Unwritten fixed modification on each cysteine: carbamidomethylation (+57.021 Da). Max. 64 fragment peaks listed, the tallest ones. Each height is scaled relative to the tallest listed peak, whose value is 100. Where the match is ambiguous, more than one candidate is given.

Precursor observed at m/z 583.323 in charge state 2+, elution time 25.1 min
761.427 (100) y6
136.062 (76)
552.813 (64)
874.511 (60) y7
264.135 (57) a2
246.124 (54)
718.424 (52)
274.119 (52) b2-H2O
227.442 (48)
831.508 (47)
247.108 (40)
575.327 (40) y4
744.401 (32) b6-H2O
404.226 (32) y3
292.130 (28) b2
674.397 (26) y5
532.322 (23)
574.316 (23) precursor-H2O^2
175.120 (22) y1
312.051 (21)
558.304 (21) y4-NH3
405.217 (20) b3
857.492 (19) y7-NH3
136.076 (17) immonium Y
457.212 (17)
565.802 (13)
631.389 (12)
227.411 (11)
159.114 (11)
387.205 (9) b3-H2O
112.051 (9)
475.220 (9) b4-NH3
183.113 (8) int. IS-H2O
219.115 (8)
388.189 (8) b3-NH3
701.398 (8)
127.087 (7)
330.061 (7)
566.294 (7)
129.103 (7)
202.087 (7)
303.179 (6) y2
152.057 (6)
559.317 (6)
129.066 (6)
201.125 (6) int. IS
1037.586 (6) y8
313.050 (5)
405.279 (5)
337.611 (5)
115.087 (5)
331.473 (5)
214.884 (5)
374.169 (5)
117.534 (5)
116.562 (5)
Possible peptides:
  QYISVK[Carbamyl]TQR, 90%
Calculated monoisotopic mass: 1164.6251 Da; Bonds covered: 8 of 8; Order not fixed by the main ion series: none

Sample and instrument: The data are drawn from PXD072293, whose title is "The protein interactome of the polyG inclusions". The sample originates from Homo sapiens. Experimental condition: strain: HEK293T; material: cells; genotype: nuclear polyG-EGFP overexpression; treatment: transfection with polyG-EGFP plasmid; time: 48 hours post transfection; extract: purified sarcosyl-insoluble inclusion fraction. Digestion was done with trypsin. MS/MS on timsTOF Pro, fragmentation by HCD.